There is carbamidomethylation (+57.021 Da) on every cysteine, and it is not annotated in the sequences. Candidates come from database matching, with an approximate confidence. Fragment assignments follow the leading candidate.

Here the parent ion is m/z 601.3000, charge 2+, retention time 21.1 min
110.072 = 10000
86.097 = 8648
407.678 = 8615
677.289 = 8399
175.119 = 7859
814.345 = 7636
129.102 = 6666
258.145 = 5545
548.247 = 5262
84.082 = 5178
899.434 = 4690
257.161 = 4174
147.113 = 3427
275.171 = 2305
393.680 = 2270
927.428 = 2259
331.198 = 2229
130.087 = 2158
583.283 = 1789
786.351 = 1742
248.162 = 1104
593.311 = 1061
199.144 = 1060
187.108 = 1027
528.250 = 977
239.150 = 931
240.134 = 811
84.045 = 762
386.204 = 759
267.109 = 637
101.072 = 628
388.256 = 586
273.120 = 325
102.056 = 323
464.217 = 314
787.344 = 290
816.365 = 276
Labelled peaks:
- y1 +K, 147.113
- y2 +Q, 275.171
- y3 +I, 388.256
- b4, 548.247
- b5 +E, 677.289
- b6 +H, 814.345
- b6^2, 407.678
- b7 +I, 927.428
- b7^2, 464.217
- b8^2 +Q, 528.250
- y1-18, 129.102
- y1-17, 130.087
- y2-18, 257.161
- y2-17, 258.145
- a6, 786.351
- a7, 899.434
- internal EH, 267.109
- immonium E-18, 84.045
- immonium K-17, 84.082
- immonium L/I, 86.097
- immonium Q, 101.072
- immonium E, 102.056
- immonium H, 110.072
Peptide call: RFEDEHIQK
P(correct): 0.98
Monoisotopic mass: 1200.5887 Da
Mass error: -2.7 ppm
Intensity explained: 81%
Backbone bonds with an ion: 5 of 8
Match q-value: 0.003
Order not shown by the fragments: R1-D4

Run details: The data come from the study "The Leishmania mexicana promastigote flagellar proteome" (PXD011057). The sample was obtained from Leishmania mexicana MHOM/GT/2001/U1103. Sample conditions: run type: fraction series; time: promastigote stage; material: deflagellated cell bodies; extract: detergent-soluble (1% octylglucoside supernatant); fraction: gel slice 3. Peptides were generated by digestion with trypsin. The instrument was Q Exactive.